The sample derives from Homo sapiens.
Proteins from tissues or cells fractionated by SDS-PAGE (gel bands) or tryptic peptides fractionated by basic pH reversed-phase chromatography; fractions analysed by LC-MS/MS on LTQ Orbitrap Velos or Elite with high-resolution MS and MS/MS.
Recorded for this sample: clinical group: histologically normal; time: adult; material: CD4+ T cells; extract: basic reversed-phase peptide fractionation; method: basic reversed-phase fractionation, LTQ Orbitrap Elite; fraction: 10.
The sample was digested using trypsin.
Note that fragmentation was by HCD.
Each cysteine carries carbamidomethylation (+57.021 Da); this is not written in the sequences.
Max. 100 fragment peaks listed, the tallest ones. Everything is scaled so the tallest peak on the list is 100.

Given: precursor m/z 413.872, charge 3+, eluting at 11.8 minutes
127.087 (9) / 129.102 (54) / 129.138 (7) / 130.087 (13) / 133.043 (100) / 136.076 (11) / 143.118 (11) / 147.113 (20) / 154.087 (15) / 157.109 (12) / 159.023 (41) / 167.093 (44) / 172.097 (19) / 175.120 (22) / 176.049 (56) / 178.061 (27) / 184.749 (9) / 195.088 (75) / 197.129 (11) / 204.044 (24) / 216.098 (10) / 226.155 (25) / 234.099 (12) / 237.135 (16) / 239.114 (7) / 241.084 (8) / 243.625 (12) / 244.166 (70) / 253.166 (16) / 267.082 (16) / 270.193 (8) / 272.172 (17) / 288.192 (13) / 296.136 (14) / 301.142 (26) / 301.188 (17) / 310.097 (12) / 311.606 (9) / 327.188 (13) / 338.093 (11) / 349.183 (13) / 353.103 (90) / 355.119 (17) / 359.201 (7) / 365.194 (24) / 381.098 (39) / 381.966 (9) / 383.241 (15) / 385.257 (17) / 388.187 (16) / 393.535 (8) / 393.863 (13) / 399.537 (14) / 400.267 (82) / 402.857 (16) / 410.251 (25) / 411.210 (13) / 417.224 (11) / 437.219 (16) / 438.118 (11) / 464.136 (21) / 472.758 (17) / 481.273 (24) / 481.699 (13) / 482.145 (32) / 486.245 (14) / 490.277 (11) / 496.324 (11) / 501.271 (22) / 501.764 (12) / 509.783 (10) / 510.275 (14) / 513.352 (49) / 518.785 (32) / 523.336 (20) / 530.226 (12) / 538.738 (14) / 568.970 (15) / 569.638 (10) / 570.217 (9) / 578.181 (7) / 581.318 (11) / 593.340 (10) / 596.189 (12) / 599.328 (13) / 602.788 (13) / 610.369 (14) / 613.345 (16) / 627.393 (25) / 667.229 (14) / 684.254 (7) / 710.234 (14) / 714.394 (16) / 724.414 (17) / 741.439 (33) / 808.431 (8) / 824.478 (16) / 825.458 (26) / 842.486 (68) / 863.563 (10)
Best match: (+43.01)-CGHTNNLRPK
ID confidence: 99%
Formula: C49H82N20O16S; Protein: Ubiquitin-ribosomal protein eL40 fusion protein (UBA52, P62987); Protein's organism: Homo sapiens; Stretches of unproven order: none
Peak labels: y1 at 147.113 | y2 at 244.166 | y3 at 400.267 | y4 at 513.352 | y5 at 627.393 | y6 at 741.439 | y7 at 842.486 | y8++ at 490.277 | y8+++ at 327.188 | y9++ at 518.785 | b1 at 204.044 | y1-H2O at 129.102 | y1-NH3 at 130.087 | y2-H2O at 226.155 | y3-NH3 at 383.241 | y4-NH3 at 496.324 | y5-NH3 at 610.369 | y6-NH3 at 724.414 | y7-H2O at 824.478 | y7-NH3 at 825.458 | y8-H2O++ at 481.273 | y9-H2O++ at 509.783 | y9-NH3++ at 510.275 | b4-H2O++ at 241.084 | b5-NH3 at 596.189 | b6-NH3 at 710.234 | b9-NH3++ at 538.738 | a1 at 176.049 | int(GHT) at 296.136 | imm(C(cam)) at 133.043